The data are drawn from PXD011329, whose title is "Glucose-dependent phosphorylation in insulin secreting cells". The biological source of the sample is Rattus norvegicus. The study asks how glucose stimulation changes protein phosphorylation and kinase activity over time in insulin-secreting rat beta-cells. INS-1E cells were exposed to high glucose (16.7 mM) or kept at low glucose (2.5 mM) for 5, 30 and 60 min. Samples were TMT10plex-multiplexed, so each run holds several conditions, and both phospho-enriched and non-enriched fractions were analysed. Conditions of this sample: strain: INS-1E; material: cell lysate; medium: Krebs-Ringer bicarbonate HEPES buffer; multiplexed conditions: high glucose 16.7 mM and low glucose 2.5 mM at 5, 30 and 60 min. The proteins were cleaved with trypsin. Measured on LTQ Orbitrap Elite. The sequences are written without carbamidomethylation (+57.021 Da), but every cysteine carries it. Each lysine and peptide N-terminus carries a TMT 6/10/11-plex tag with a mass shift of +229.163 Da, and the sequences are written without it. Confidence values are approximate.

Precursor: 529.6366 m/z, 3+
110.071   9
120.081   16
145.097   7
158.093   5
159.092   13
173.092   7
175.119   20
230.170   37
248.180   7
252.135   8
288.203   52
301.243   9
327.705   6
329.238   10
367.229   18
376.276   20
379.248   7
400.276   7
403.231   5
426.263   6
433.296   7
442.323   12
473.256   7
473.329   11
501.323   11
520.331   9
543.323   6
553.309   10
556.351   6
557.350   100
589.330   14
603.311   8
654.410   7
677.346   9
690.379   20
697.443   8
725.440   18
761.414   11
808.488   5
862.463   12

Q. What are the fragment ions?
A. 175.119 [y(1) +R]; 288.203 [y(2) +L]; 403.231 [y(3) +D]; 589.330 [y(5) +SV]; 690.379 [y(6) +T]; 761.414 [y(7) +A]; 862.463 [y(8) +T]; 329.238 [b(1) +V]; 442.323 [b(2) +I]; 557.350 [b(3) +D]; 725.440 [b(5) +PA]; 158.093 [y(1)-17]; 301.243 [a(1)]; 697.443 [a(5)]; 145.097 [internal AT-28]; 173.092 [internal AT]; 230.170 [whole tag]

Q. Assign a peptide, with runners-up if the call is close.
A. VIDPATATSVDLR
Match confidence: very strong
Other candidates: n/a

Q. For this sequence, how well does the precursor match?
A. Referenced to the computed m/z of 529.6366, the error is +0.1 ppm.